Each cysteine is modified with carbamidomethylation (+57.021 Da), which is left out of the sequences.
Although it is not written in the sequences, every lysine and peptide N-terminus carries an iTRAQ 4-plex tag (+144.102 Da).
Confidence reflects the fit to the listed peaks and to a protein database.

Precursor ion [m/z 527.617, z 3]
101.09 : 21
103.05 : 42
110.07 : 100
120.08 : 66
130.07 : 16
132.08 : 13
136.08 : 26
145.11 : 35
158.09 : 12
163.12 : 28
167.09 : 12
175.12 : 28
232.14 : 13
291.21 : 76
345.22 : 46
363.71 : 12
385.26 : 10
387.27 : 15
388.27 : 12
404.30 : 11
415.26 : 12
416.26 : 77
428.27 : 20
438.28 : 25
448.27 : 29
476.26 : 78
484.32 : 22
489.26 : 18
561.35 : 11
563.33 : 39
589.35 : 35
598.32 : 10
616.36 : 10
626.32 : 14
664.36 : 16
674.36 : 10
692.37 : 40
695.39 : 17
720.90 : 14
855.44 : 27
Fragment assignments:
ion	m/z
y1 +R	175.12
y3 +LQ	416.26
y4 +F	563.33
y5 +E	692.37
y6 +Y	855.44
b1 +S	232.14
b2 +L	345.22
b3 +M	476.26
b4 +L	589.35
b5^2+ +H	363.71
y1-NH3	158.09
y5-H2O	674.36
a3	448.27
a4	561.35
immonium H	110.07
immonium F	120.08
immonium Y	136.08
whole tag	145.11
Candidate sequences:
1. SLMLHYEFLQR (99%)
Elemental formula: C70[13C]3H113N18[15N]O18S
Share of listed intensity explained: 61%
Bonds covered: 9 of 10
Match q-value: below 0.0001
Protein match: Complement component C8 beta chain (C8B, P07358)
Location: 310-320
Organism: Homo sapiens
Residues the ladder does not order: L9-Q10

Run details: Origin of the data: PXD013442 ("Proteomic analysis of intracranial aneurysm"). The biological material was derived from Homo sapiens. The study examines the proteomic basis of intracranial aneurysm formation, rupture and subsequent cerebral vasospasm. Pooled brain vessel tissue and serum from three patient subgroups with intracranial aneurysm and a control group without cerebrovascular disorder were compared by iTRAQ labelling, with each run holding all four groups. Recorded for this sample: material: brain vessel tissue; groups in itraq mix: control and three intracranial aneurysm subgroups (pooled). Enzymatic digestion was performed using trypsin. Fragmentation: HCD; instrument: LTQ Orbitrap.